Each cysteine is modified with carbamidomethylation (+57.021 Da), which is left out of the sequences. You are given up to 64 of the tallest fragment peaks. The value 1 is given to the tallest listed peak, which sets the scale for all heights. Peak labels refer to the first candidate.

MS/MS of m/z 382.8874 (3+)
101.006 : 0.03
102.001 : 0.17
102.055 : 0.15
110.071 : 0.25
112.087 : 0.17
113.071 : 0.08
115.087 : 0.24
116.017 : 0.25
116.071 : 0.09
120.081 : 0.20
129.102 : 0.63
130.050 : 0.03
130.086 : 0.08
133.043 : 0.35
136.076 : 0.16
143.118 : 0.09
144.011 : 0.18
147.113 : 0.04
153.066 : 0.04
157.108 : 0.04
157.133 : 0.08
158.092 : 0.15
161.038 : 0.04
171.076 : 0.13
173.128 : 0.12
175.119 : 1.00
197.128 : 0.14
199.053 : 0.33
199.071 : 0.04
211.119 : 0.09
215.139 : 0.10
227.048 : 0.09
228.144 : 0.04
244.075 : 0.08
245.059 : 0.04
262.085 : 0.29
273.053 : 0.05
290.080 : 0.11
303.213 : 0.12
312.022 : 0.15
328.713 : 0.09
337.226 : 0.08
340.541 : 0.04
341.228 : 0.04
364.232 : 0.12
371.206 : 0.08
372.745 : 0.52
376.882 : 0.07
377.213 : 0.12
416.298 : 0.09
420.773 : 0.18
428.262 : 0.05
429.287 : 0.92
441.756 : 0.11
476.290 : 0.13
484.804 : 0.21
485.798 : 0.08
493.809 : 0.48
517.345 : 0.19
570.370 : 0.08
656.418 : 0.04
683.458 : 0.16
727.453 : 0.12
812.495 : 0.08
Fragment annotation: 175.119 y1, 303.213 y2, 416.298 y3, 517.345 y4, 337.226 y5++, 372.745 y6++, 429.287 y7++, 493.809 y8++, 290.080 b2, 157.108 y1-H2O, 158.092 y1-NH3, 656.418 y5-NH3, 328.713 y5-NH3++, 727.453 y6-NH3, 364.232 y6-NH3++, 420.773 y7-NH3++, 484.804 y8-H2O++, 133.043 a1, 262.085 a2, 376.882 precursor-H2O+++, 377.213 precursor-NH3+++, 197.128 int TL-H2O, 215.139 int TL, 228.144 int AR, 341.228 int LAR, 102.055 imm. E, 112.087 imm. R-NH3
Matches:
#1 CELARTLKR (0.99)
Formula: C47H87N17O14S; Calculated monoisotopic mass: 1145.6339 Da; Error: +5.6 ppm; Explained intensity: 56%; Cleavages seen: 8 of 8; Source protein: Lysozyme C (LYZ, P61626); Observed mass: 1145.640 Da; Order not shown by the fragments: none

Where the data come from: The analysed material came from Homo sapiens. Experimental condition: method: Q Exactive, nanoUPLC C18, data-dependent MS/MS; material: archaeological dental calculus; extract: FASP tryptic peptides. The digestion used trypsin. Fragmentation mode: HCD.